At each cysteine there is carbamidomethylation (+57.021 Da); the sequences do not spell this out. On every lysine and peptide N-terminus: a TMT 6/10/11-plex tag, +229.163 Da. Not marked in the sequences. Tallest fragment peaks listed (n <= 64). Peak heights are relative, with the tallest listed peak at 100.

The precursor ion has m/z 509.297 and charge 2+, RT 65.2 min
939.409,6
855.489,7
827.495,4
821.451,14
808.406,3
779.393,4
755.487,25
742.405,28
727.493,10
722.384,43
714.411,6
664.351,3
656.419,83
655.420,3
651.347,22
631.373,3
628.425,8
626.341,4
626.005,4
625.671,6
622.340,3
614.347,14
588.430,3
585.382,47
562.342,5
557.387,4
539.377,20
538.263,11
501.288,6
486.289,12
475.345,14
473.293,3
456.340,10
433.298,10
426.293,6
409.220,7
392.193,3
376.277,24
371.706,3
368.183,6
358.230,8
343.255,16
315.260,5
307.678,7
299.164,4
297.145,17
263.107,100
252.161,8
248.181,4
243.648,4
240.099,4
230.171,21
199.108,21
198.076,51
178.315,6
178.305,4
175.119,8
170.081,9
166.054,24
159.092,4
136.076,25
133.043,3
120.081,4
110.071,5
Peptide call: LIEAVPM[+15.9949]
Estimated confidence: 0.98
Modifications: oxidation on M7
Formula: C43[13C]4H81N8[15N]O13S
Monoisotopic mass: 1016.5779 Da
Species: Arabidopsis thaliana
Order not fixed by the main ion series: none
Fragment assignments: 166.054 is y1, 263.107 is y2, 343.255 is b1, 456.340 is b2, 585.382 is b3, 656.419 is b4, 755.487 is b5, 199.108 is y2-CH4SO, 315.260 is a1, 557.387 is a3, 628.425 is a4, 727.493 is a5, 230.171 is tag ion

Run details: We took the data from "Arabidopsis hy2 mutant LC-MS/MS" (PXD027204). This sample is of Arabidopsis thaliana origin. Experimental condition: strain: Col-4; material: seedlings; genotype: wild type; medium: half-strength Murashige and Skoog, 1% sucrose, agar; fraction: 5. Enzyme used for proteolysis: trypsin. Tandem mass spectra were obtained on Orbitrap Fusion Lumos by means of HCD fragmentation.